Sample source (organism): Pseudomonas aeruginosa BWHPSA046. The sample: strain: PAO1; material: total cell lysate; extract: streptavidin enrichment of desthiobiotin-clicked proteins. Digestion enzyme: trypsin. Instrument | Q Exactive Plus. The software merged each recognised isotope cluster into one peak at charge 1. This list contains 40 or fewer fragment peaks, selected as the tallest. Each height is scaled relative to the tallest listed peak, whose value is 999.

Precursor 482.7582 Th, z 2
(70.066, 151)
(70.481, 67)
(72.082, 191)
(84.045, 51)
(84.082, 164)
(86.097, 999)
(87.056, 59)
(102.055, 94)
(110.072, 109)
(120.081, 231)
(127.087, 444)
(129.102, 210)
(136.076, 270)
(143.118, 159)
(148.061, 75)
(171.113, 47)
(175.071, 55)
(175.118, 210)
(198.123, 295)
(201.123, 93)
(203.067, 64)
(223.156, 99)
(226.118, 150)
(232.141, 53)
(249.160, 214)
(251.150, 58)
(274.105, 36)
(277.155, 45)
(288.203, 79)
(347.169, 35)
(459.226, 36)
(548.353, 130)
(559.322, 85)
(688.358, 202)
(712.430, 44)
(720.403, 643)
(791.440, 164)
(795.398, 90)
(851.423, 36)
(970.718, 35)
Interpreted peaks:
72.082: Imm-V
84.045: Imm-E-H2O
86.097: Imm-L/I
102.055: Imm-E
136.076: Imm-Y
175.118: y1
232.141: y2
249.160: a2
277.155: b2
347.169: y3
559.322: y5
688.358: y6
851.423: y7
Proposed peptide: LYEVLDGR
Certainty: firm, 99%
Modified residues: none; Chemical formula: C43H69N11O14; Error: -0.7 ppm; Bonds covered: 6 of 7; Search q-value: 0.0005; Order not shown by the fragments: V4-L5